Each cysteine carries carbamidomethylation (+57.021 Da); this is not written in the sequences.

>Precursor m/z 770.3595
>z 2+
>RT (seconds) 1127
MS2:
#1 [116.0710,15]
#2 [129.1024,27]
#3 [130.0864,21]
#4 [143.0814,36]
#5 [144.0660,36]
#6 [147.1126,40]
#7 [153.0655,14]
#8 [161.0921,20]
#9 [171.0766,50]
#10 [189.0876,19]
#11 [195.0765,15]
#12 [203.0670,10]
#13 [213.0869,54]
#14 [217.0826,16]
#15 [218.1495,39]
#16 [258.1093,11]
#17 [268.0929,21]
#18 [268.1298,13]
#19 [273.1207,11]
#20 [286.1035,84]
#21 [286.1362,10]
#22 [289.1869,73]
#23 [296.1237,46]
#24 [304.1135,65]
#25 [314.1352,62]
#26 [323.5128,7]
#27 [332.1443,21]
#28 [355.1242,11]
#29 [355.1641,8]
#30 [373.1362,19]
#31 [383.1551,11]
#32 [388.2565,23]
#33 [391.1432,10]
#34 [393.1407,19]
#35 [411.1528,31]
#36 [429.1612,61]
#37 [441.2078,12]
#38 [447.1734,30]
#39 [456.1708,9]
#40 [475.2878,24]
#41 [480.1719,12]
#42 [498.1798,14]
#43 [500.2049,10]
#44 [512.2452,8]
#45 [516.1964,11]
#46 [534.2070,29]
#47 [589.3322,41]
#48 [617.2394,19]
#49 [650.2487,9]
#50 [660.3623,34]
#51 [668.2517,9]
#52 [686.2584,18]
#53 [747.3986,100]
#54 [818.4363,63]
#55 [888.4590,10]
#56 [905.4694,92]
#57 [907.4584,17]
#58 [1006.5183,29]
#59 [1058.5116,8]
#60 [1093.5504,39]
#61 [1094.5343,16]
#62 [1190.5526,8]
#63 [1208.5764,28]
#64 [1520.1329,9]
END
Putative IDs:
- (+42.01)-TSTDSTSASANSVAAK | confident
Chemical formula: C60H102N18O29
Error: -1.0 ppm
Share of listed intensity explained: 77%
Bond coverage: 14 of 15
Protein match: 14-3-3 domain-containing protein (RRG08_023379, A0AAE1BD22)
Residues: 2-17
Species: Elysia crispata
Measured neutral mass: 1538.704 Da
Interpreted peaks:
- y1, 147.1126
- y2, 218.1495
- y3, 289.1869
- y4, 388.2565
- y5, 475.2878
- y6, 589.3322
- y7, 660.3623
- y8, 747.3986
- y9, 818.4363
- y10, 905.4694
- y11, 1006.5183
- y12, 1093.5504
- y13, 1208.5764
- b1, 144.0660
- b3, 332.1443
- b4, 447.1734
- b5, 534.2070
- y1-H2O, 129.1024
- y1-NH3, 130.0864
- y13-H2O, 1190.5526
- b2-H2O, 213.0869
- b3-H2O, 314.1352
- b4-H2O, 429.1612
- b5-H2O, 516.1964
- b6-H2O, 617.2394
- a1, 116.0710
- int AA, 143.0814
- int ST-CO, 161.0921
- int ST-H2O, 171.0766
- int ST, 189.0876
- int DS, 203.0670
- int TD, 217.0826
- int SAN, 273.1207
- int STD-H2O, 286.1035
- int STD, 304.1135
- int STDS, 391.1432

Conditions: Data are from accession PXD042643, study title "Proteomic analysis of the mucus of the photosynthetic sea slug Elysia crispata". Species sampled: Elysia crispata. Sample details: material: mucus; time: adult. Digested with trypsin. The fragmentation method was HCD, and the measurements were made on Q Exactive.